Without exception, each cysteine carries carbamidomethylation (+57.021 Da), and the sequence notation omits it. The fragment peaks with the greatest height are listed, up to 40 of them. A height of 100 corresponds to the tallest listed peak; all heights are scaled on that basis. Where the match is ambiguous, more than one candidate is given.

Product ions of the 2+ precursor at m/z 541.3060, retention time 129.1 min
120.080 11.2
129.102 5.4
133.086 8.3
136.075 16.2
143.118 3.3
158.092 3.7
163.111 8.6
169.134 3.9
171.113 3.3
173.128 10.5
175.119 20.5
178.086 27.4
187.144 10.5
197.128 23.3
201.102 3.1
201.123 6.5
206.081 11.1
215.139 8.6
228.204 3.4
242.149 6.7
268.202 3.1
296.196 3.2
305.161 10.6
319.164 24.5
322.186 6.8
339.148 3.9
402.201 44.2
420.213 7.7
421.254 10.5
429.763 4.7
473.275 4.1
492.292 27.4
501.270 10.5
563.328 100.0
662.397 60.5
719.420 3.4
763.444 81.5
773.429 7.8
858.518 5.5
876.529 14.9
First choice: (+42.01)-YLTVAAVFR - 0.90
Mods: acetylation on the N-terminus; Elemental formula: C52H80N12O13; Mass error: +0.6 ppm; Matched intensity: 91%; Order not shown by the fragments: none
Peak labels: y5 (563.328) | y7 (763.444) | y6 (662.397) | b3-H2O (402.201) | a1 (178.086) | y4 (492.292) | b2 (319.164) | LT-H2O internal (197.128) | y1 (175.119) | Imm-Y (136.075) | y8 (876.529) | Imm-F (120.080) | b1 (206.081) | y2-NH3 (305.161) | TV-CO internal (173.128) | LT-CO internal (187.144) | y3 (421.254) | b4-H2O (501.270) | LT internal (215.139) | b3 (420.213) | y2 (322.186) | VAA internal (242.149) | TV internal (201.123) | y8-H2O (858.518) | y8-H2O++ (429.763) | y1-NH3 (158.092) | VA internal (171.113) | VA-CO internal (143.118)

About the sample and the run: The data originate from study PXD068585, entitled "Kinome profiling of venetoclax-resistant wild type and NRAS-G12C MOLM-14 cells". The sample material stems from Homo sapiens. The study asks how acute myeloid leukemia cells become resistant to venetoclax and gilteritinib, with RAS pathway stimulation as the suspected cause. Kinome profiling by multiplexed kinase inhibitor bead enrichment compared MOLM-14 cells with wild type or G12C-mutant NRAS, either treatment-naive or venetoclax resistant. The sample: strain: MOLM-14; material: cells; genotype: NRAS G12C; extract: multiplexed kinase inhibitor bead enrichment. Enzymatic digestion was performed using trypsin. Fragmentation: HCD; instrument: Q Exactive HF.